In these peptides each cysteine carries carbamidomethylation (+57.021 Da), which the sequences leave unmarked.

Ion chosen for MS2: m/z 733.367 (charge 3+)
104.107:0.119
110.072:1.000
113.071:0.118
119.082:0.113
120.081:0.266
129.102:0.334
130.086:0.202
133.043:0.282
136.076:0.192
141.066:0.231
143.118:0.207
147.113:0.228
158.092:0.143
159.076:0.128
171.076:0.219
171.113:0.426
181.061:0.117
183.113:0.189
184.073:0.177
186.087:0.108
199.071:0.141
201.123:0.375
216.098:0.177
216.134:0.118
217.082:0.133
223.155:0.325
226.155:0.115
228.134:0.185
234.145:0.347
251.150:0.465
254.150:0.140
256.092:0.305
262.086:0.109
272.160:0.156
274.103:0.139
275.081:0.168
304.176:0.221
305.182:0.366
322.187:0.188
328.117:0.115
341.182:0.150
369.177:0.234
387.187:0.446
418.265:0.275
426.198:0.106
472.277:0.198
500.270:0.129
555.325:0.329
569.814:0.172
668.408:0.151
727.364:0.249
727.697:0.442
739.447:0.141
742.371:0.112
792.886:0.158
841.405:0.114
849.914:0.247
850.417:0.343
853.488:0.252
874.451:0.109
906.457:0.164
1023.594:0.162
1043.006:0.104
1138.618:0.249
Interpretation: LGTDINTCNAN(deam)GLNALHLASK
Estimated confidence: 0.99
Alternatives: none found
Modified residues: deamidation on N11 | Molecular formula: C91H152N28O33S | Calculated mass: 2197.0797 Da | Matched intensity: 84% | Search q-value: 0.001 | Order not fixed by the main ion series: C8-A10, G12-L13
Peak identities:
imm. H: 110.07
y1-H2O: 129.10
y1-NH3: 130.09
imm. C(cam): 133.04
int GT-H2O: 141.07
a2: 143.12
y1: 147.11
int NA-CO: 158.09
int GT: 159.08
b2: 171.11
int NA: 186.09
int TD-H2O: 199.07
y4-NH3++: 201.12
int NT: 216.10
y2-H2O: 216.13
int TD: 217.08
int LH-CO: 223.16
int IN: 228.13
y2: 234.15
int LH: 251.15
b3-H2O: 254.15
int GTD-H2O: 256.09
int TC: 262.09
b3: 272.16
int GTD: 274.10
int CN: 275.08
y3: 305.18
int ALH: 322.19
b4-H2O: 369.18
b4: 387.19
y4: 418.27
a5: 472.28
b5: 500.27
y5: 555.33
y11++: 569.81
y6: 668.41
precursor-H2O+++: 727.36
precursor-NH3+++: 727.70
y7: 739.45
y14++: 742.37
y15++: 792.89
y16-NH3++: 841.41
y16++: 849.91
y16++ M+1: 850.42
y8: 853.49
y17++: 906.46
y10: 1023.59
y20++: 1043.01
y11: 1138.62

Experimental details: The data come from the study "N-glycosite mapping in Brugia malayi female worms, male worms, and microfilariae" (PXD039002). Biological source: Brugia malayi. The sample: material: microfilariae; time: microfilariae; treatment: PNGase F deglycosylation in 18O water; extract: total tryptic peptides (no enrichment). The digestion used trypsin. Measured on Q Exactive (HCD).